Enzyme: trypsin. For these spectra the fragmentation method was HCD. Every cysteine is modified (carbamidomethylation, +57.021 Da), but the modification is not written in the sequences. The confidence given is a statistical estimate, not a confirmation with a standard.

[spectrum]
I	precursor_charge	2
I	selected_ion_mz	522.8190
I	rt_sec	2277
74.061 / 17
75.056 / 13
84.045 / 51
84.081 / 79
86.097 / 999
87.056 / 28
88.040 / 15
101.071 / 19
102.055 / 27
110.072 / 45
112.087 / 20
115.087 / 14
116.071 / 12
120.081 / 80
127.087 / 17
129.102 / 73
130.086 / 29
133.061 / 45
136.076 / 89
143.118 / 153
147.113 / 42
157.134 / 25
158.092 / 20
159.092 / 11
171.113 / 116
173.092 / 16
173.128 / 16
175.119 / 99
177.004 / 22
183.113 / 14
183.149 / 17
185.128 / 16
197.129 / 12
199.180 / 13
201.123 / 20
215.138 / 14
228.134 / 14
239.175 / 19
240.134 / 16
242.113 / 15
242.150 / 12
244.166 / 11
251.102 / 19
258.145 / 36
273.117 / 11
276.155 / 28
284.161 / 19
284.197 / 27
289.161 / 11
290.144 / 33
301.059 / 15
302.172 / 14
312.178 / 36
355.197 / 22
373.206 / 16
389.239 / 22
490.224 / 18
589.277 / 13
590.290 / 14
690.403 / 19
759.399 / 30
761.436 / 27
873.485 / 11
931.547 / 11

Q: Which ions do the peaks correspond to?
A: y_1+ = 147.113; y_2+ = 276.155; y_3+ = 389.239; y_6+ = 690.403; y_7+ = 761.436; y_9+ = 931.547; b_2+ = 171.113; b_3+ = 284.197; y_1-H2O+ = 129.102; y_1-NH3+ = 130.086; y_2-H2O+ = 258.145; a_2+ = 143.118; LA-CO internal = 157.134; AT internal = 173.092; SL-CO internal = 173.128; SL-H2O internal = 183.113; LA internal = 185.128; SL internal = 201.123; GLA internal = 242.150; TSL-H2O internal = 284.161; TSL internal = 302.172; LATS internal = 373.206; imm(T) = 74.061; imm(E-H2O) = 84.045; imm(K-NH3) = 84.081; imm(L/I) = 86.097; imm(E) = 102.055

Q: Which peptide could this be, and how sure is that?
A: LGLATSLIEK (99%)

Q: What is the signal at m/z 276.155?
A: m/z 276.155 is assigned as y_2+, that is, the last 2 residues (EK), charge 1+.

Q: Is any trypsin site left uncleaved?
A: No.

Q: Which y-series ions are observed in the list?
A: y1, y2, y3, y6, y7 and y9.

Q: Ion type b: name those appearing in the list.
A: b2 and b3.